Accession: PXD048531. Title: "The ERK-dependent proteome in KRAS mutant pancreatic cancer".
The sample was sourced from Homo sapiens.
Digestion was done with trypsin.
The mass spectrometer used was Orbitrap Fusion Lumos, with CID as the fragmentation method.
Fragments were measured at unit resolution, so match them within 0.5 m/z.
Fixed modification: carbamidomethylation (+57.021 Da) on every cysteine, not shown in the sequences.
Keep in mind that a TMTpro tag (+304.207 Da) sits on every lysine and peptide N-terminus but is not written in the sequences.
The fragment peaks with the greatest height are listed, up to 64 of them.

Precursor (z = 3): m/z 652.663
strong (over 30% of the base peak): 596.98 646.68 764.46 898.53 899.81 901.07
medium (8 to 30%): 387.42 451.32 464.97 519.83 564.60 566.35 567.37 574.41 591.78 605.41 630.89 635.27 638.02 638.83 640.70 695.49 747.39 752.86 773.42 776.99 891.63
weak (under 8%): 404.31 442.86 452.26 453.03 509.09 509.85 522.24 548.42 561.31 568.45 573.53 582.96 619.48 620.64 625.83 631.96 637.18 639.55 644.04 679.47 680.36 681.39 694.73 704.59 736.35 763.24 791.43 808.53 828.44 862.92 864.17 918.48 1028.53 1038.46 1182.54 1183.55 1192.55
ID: GCIEPGPGHWGELSR
Conf.: 99%
PTMs: only the fixed ones | Formula: C79[13C]7H131N23[15N]2O25S | Calculated monoisotopic mass: 1954.9644 Da | Explained intensity: 36% | Cleavages seen: 10 of 14 | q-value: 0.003 | Observed mass: 1954.967 Da | Order not fixed by the main ion series: G1-C2, P7-G8, G11-E12, L13-S14
Fragment ions:
m/z 561.31: y5
m/z 747.39: y6
m/z 442.86: y7^2
m/z 1038.46: y9
m/z 519.83: y9^2
m/z 548.42: y10^2
m/z 1192.55: y11
m/z 596.98: y11^2
m/z 522.24: b2
m/z 635.27: b3
m/z 764.46: b4
m/z 918.48: b6
m/z 605.41: b9^2
m/z 791.43: b12^2
m/z 891.63: b14^2
m/z 646.68: precursor-18^3